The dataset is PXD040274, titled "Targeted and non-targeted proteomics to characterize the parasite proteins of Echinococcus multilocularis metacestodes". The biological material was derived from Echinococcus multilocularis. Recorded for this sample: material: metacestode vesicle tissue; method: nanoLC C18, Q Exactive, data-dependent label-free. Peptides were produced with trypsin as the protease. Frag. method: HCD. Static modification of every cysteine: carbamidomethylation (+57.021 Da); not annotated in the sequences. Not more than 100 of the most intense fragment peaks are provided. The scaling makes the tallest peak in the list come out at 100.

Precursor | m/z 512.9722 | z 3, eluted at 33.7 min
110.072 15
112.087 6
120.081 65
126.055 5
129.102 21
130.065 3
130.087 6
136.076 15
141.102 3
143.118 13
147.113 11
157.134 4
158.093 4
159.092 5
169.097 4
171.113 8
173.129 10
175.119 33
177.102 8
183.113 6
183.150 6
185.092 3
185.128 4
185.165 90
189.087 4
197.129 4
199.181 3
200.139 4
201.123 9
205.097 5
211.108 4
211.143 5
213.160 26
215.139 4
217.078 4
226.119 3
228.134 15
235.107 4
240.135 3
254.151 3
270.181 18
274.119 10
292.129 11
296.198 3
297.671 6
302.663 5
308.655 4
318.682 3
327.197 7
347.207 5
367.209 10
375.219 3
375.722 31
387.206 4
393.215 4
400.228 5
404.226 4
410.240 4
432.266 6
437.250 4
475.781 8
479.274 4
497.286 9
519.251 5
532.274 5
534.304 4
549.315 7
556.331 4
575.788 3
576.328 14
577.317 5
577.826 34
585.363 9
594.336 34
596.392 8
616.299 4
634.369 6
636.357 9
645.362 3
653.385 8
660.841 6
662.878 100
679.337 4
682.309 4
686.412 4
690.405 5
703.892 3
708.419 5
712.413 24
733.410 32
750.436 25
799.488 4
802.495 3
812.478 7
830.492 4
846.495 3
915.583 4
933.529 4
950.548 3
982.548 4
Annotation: y1 175.119 | y4 556.331 | y5 653.385 | y5++ 327.197 | y6 750.436 | y6++ 375.722 | y7++ 432.266 | y8 950.548 | y8++ 475.781 | y9++ 549.315 | y10++ 577.826 | y11++ 634.369 | y12++ 662.878 | y13++ 712.413 | b2 213.160 | b3 270.181 | y1-NH3 158.093 | y5-NH3 636.357 | y5-NH3++ 318.682 | y6-NH3 733.410 | y6-NH3++ 367.209 | y7-NH3 846.495 | y8-NH3 933.529 | y13-NH3++ 703.892 | a2 185.165 | int GL-CO 143.118 | int GL 171.113 | int SL-CO 173.129 | int GF-CO 177.102 | int SL-H2O 183.113 | int LP-CO 183.150 | int SL 201.123 | int GF 205.097 | int LP 211.143 | int PQ 226.119 | int GLG 228.134 | int FS 235.107 | int GFS-H2O 274.119 | int GFS 292.129 | int PPQR 479.274 | int PPPQR 576.328 | imm(R-NH3) 112.087 | imm(F) 120.081
Ranked matches:
- IVGLGFSLPPPQRR (99%)
Modified residues: none | Theoretical neutral mass: 1535.8936 Da | Precursor error: +0.7 ppm | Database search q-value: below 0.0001 | Taxon: Echinococcus multilocularis | Observed mass: 1535.895 Da | Order taken from the database: P11-R13